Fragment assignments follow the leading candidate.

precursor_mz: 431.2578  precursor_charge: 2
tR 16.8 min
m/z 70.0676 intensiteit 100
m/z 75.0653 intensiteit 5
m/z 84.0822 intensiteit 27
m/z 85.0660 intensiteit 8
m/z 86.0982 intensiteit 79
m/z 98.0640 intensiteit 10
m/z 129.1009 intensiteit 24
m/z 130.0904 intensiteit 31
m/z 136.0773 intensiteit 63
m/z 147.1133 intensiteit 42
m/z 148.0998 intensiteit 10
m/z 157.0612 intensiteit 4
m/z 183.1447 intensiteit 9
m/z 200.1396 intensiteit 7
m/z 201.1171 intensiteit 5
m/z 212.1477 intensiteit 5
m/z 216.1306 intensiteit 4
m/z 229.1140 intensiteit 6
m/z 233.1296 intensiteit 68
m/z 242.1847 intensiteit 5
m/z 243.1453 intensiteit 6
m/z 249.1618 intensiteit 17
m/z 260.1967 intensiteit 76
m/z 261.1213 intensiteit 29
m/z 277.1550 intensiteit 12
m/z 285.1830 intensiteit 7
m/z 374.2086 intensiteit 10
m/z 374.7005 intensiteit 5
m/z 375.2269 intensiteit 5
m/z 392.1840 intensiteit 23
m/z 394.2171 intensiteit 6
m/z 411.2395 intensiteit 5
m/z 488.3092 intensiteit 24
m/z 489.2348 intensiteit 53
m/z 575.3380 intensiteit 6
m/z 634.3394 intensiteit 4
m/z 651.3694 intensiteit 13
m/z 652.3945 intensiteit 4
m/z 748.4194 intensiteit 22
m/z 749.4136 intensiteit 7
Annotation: imm. P 70.0676 | imm. K-NH3 84.0822 | imm. L/I 86.0982 | y1-H2O 129.1009 | y1-NH3 130.0904 | imm. Y 136.0773 | y1 147.1133 | a2 183.1447 | int PY-CO 233.1296 | y2-H2O 242.1847 | int YL-CO 249.1618 | y2 260.1967 | int PY 261.1213 | int YL 277.1550 | b3 374.2086 | y3 375.2269 | int YLD 392.1840 | y4 488.3092 | int PYLD 489.2348 | y5-NH3 634.3394 | y5 651.3694 | y6 748.4194 | y6 M+1 749.4136
Best candidate: LPYLDIK, high
Modified residues: none | Monoisotopic mass: 860.5008 Da | Error: +0.3 ppm | Backbone bonds with an ion: 6 of 6 | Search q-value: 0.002 | Species: Apis mellifera | Precursor neutral mass: 860.501 Da | Order not fixed by the main ion series: none

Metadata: Origin (species): Apis mellifera. Sample conditions: material: sperm; time: adult male, 2-3 weeks after emergence; method: MudPIT, strong cation exchange then C18, Agilent QTOF. The digest was prepared with trypsin.